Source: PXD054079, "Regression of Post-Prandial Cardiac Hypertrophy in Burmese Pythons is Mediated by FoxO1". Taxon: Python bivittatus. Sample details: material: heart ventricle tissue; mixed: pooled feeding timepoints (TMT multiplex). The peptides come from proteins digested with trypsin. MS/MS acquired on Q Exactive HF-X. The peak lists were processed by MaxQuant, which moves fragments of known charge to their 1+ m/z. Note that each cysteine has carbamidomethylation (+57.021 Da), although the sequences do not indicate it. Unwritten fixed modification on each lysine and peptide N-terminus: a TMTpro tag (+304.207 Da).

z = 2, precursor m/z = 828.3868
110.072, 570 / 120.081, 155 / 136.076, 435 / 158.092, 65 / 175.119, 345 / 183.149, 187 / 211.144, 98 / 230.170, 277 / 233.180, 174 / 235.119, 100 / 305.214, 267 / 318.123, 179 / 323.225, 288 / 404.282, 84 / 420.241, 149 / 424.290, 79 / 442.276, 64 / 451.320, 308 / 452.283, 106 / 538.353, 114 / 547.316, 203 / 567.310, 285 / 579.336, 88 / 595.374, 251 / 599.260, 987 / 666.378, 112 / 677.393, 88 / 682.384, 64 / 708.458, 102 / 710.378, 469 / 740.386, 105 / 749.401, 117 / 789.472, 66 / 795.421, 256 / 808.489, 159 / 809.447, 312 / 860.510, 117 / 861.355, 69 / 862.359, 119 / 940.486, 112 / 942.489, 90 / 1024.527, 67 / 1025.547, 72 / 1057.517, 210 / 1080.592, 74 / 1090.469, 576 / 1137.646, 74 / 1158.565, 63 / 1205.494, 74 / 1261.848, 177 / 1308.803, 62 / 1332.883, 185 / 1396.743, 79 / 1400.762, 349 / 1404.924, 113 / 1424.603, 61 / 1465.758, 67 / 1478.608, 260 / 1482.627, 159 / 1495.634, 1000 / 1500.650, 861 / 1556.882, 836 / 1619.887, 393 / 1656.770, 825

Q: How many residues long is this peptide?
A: 10 residues.

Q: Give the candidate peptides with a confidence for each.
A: FDVEFDTYCR (0.99)

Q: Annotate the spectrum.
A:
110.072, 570 unknown / 120.081, 155 immonium F / 136.076, 435 immonium Y / 158.092, 65 y1-NH3 / 175.119, 345 y1 / 183.149, 187 unknown / 211.144, 98 unknown / 230.170, 277 unknown / 233.180, 174 unknown / 235.119, 100 unknown / 305.214, 267 whole tag / 318.123, 179 y2-NH3 / 323.225, 288 unknown / 404.282, 84 unknown / 420.241, 149 unknown / 424.290, 79 a1 / 442.276, 64 unknown / 451.320, 308 unknown / 452.283, 106 b1 / 538.353, 114 unknown / 547.316, 203 unknown / 567.310, 285 b2 / 579.336, 88 unknown / 595.374, 251 unknown / 599.260, 987 y4 / 666.378, 112 b3 / 677.393, 88 unknown / 682.384, 64 unknown / 708.458, 102 unknown / 710.378, 469 unknown / 740.386, 105 unknown / 749.401, 117 unknown / 789.472, 66 unknown / 795.421, 256 b4 / 808.489, 159 unknown / 809.447, 312 unknown / 860.510, 117 unknown / 861.355, 69 y6 / 862.359, 119 unknown / 940.486, 112 unknown / 942.489, 90 b5 / 1024.527, 67 unknown / 1025.547, 72 unknown / 1057.517, 210 b6 / 1080.592, 74 unknown / 1090.469, 576 unknown / 1137.646, 74 unknown / 1158.565, 63 b7 / 1205.494, 74 unknown / 1261.848, 177 unknown / 1308.803, 62 unknown / 1332.883, 185 unknown / 1396.743, 79 unknown / 1400.762, 349 unknown / 1404.924, 113 unknown / 1424.603, 61 unknown / 1465.758, 67 unknown / 1478.608, 260 unknown / 1482.627, 159 unknown / 1495.634, 1000 unknown / 1500.650, 861 unknown / 1556.882, 836 unknown / 1619.887, 393 unknown / 1656.770, 825 unknown

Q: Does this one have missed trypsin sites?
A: It has none.

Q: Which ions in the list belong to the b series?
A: b1, b2, b3, b4, b5, b6 and b7.

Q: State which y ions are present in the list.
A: y1, y4 and y6.

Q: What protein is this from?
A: Procollagen C-endopeptidase enhancer 1 isoform X1 (PCOLCE, A0A9F5N041), residues 131 to 140.